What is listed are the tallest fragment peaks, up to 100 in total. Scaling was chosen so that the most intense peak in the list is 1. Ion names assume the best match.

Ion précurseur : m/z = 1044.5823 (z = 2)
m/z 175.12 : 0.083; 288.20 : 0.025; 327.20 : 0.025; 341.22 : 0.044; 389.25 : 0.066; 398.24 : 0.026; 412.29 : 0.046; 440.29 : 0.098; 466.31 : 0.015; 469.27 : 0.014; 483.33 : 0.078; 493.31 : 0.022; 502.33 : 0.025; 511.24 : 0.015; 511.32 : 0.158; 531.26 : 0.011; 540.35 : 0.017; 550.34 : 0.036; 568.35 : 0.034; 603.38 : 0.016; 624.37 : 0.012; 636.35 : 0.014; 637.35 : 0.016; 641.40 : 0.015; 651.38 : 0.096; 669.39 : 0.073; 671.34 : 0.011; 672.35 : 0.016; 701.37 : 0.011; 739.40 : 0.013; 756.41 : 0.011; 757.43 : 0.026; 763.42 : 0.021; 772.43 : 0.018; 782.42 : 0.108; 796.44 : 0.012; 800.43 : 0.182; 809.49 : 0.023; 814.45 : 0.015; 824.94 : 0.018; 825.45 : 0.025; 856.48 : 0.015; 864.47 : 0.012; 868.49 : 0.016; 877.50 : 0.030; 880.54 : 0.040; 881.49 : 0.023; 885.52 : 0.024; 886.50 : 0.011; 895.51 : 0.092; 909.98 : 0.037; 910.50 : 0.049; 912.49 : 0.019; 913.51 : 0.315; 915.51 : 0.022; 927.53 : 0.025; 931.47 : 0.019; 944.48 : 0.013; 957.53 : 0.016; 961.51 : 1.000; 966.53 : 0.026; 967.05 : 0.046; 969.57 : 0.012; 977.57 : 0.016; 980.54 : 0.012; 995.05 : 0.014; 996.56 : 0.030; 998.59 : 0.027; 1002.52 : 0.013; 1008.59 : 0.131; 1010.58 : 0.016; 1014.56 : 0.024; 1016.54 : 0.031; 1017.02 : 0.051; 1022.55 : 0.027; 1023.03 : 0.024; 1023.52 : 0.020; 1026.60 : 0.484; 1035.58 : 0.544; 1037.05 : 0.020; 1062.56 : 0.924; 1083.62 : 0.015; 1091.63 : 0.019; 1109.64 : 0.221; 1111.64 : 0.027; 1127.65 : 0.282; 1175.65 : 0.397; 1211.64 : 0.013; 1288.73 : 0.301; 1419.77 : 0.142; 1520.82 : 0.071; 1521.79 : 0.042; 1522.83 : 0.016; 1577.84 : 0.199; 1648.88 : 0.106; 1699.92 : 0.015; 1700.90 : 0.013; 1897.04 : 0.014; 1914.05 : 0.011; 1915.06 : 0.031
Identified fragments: 175.12 = y1, 288.20 = y2, 327.20 = b4, 341.22 = internal GLGL, 389.25 = y3, 412.29 = a5, 440.29 = b5, 483.33 = a6, 493.31 = b6-H2O, 502.33 = y4, 511.32 = b6, 540.35 = a7, 550.34 = b7-H2O, 568.35 = b7, 603.38 = y5, 636.35 = y11-NH3++, 641.40 = a8, 651.38 = b8-H2O, 669.39 = b8, 763.42 = y6, 782.42 = b9-H2O, 800.43 = b9, 824.94 = y15++, 825.45 = y15++ isotope, 864.47 = y7, 881.49 = y16++, 885.52 = a10, 895.51 = b10-H2O, 913.51 = b10, 944.48 = y8-NH3, 957.53 = y18-H2O++, 961.51 = y8, 966.53 = y18++, 995.05 = y19++, 1008.59 = b11-H2O, 1026.60 = b11, 1035.58 = p-H2O++, 1062.56 = y9, 1109.64 = b12-H2O, 1127.65 = b12, 1175.65 = y10, 1288.73 = y11, 1419.77 = y12, 1520.82 = y13, 1577.84 = y14, 1648.88 = y15, 1699.92 = b17, 1914.05 = b19, 1915.06 = y18-NH3
Proposed peptide: VGLGLAGTMLLTPTC[+57.0215]TLTIR (confidence 0.99)
Mods: carbamidomethylation on C15; Chemical formula: C91H162N24O27S2; Calculated mass: 2087.1483 Da; Precursor mass error: +0.9 ppm; Explained intensity: 86%; Backbone bonds with an ion: 18 of 19

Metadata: The sample: run type: standard. The experiment used HCD for fragmentation. The sample consists of synthetic peptides.